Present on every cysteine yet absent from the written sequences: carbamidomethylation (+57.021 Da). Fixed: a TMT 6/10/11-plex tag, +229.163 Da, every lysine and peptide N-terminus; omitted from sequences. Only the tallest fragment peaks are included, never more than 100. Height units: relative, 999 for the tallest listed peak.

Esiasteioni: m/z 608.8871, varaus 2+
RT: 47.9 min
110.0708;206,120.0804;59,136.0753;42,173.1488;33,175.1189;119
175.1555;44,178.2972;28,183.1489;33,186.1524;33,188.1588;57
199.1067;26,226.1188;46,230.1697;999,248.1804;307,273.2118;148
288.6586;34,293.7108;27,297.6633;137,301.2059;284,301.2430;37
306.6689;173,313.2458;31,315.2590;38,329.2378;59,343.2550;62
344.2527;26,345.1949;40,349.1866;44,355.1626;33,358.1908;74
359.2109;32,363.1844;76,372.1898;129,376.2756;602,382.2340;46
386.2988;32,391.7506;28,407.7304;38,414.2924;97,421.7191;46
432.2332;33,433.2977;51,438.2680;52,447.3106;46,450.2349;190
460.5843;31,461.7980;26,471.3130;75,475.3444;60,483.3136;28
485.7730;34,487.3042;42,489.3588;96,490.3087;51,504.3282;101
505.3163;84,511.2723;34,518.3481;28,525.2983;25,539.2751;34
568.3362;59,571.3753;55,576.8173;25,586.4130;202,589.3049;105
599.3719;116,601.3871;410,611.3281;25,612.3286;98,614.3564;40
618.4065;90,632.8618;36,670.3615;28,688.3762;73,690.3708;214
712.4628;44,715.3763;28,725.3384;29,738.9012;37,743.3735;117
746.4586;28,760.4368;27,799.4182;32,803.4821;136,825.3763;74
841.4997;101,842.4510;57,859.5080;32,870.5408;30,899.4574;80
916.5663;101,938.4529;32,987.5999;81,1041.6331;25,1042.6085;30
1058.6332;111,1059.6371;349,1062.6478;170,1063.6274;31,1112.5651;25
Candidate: ALGQLEK, high, 99%
Calculated mass: 1215.7593 Da
Precursor mass error: +0.3 ppm
Share of listed intensity explained: 34%
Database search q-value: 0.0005
Protein: Spliceosome associated factor 3, U4/U6 recycling protein (Sart3, Q9JLI8)
Protein positions: 289-295
Peaks accounted for: tag ion (230.1697) | a1 (273.2118) | b1 (301.2059) | y1 (376.2756) | a2 (386.2988) | b2 (414.2924) | b3 (471.3130) | y2-H2O (487.3042) | y2 (505.3163) | a4 (571.3753) | b4 (599.3719) | y3 (618.4065) | b5 (712.4628) | y4 (746.4586) | y5 (803.4821) | b6 (841.4997) | y6 (916.5663)
Apparently also in the isolation window: AHSSMVGVNLPQK, charge 3, m/z 609.35; its peaks: b2 (438.2680) | b3 (525.2983) | y3 (601.3871) | b4 (612.3286) | b5 (743.3735) | b7 (899.4574) | b9 (1112.5651)

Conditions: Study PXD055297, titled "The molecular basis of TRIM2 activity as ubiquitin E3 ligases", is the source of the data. The study's record names Homo sapiens and Mus musculus. Sample conditions: method: TMT isobaric labelling, high pH reversed-phase fractionation, nanoLC-MS/MS DDA; fraction: fraction 3. Peptides were generated by digestion with trypsin. For these spectra the fragmentation method was HCD.